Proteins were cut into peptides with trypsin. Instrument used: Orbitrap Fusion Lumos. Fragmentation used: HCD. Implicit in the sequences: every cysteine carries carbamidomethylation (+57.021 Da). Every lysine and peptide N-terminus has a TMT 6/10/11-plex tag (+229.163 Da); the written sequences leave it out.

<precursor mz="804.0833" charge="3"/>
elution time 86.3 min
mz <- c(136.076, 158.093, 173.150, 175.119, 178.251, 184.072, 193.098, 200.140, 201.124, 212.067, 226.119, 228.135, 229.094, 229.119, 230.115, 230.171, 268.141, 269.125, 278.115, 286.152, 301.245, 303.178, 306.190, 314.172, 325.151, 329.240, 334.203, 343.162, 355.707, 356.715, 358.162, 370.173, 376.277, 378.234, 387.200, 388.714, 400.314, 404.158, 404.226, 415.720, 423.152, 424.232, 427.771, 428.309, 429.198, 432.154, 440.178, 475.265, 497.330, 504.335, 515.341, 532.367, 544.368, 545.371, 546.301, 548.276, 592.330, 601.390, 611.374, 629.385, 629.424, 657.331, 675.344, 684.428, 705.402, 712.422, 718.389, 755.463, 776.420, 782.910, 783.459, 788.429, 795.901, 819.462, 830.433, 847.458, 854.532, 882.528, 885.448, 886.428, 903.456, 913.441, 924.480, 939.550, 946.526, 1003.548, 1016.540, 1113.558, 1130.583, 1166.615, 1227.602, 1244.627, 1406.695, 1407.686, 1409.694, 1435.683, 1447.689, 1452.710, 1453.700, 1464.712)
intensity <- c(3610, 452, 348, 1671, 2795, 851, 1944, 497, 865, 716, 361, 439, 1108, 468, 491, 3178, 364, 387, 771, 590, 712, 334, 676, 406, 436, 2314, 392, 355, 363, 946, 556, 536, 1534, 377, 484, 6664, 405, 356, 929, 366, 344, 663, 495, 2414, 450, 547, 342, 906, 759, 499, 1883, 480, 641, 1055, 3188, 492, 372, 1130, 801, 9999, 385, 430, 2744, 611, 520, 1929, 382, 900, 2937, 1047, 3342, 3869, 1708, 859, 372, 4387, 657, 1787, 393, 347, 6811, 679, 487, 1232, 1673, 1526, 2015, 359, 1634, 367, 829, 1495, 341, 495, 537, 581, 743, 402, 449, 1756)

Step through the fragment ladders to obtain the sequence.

Taking the precursor at m/z 804.0833 with its charge of 3+, we get a neutral mass of 2409.228 Da.

Reading the y ions from the C-terminus, with water plus a proton (19.018) as the start:
y1 175.119: +156.101 = R
y2 303.178: +128.059 = Q
y3 404.226: +101.048 = T
y4 475.265: +71.039 = A
y5 546.301: +71.036 = A
y6 675.344: +129.043 = E
y7 788.429: +113.085 = L/I
y8 903.456: +115.027 = D
y9 1016.540: +113.084 = L/I
y10 1130.583: +114.043 = N
y11 1244.627: +114.044 = N
y12 1407.686: +163.059 = Y
y13 1464.712: +57.026 = G
From the end of the y ladder to the whole peptide (MH+): 945.52 = a gap of unknown composition

The b ions, taken from the N-terminus, build up from a proton (1.007):
b1 329.240: +328.233 = V with the terminal +229.16
b2 428.309: +99.069 = V
b3 515.341: +87.032 = S
b4 629.385: +114.044 = N
b5 776.420: +147.035 = M(+15.99)
b6 847.458: +71.038 = A
b7 946.526: +99.068 = V
b8 1003.548: +57.022 = G
b9 1166.615: +163.067 = Y

We match the spectrum to VVSNM[Oxidation]AVGYNNIDIEAATQR, calculated mass 2409.216 Da. The mass differences alone cannot distinguish L from I.

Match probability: 0.99
Ions assigned: {"136.076": "imm. Y", "158.093": "y1-NH3", "175.119": "y1", "200.140": "NI-CO internal", "201.124": "ID-CO internal", "228.135": "NI internal", "229.094": "NN internal", "229.119": "ID internal", "230.115": "TQ internal", "230.171": "cleaved tag", "278.115": "YN internal", "286.152": "y2-NH3", "301.245": "a1", "303.178": "y2", "314.172": "IEA internal", "329.240": "b1", "343.162": "NID internal", "358.162": "DIE internal", "387.200": "y3-NH3", "400.314": "a2", "404.226": "y3", "428.309": "b2", "429.198": "DIEA internal", "475.265": "y4", "497.330": "b3-H2O", "515.341": "b3", "546.301": "y5", "601.390": "a4", "611.374": "b4-H2O", "629.385": "b4", "657.331": "y6-H2O", "675.344": "y6", "712.422": "b5-CH4SO", "776.420": "b5", "783.459": "b6-CH4SO", "788.429": "y7", "819.462": "a6", "830.433": "b6-NH3", "847.458": "b6", "882.528": "b7-CH4SO", "885.448": "y8-H2O", "886.428": "y8-NH3", "903.456": "y8", "939.550": "b8-CH4SO", "946.526": "b7", "1003.548": "b8", "1016.540": "y9", "1113.558": "y10-NH3", "1130.583": "y10", "1166.615": "b9", "1227.602": "y11-NH3", "1244.627": "y11", "1407.686": "y12", "1447.689": "y13-NH3", "1464.712": "y13"}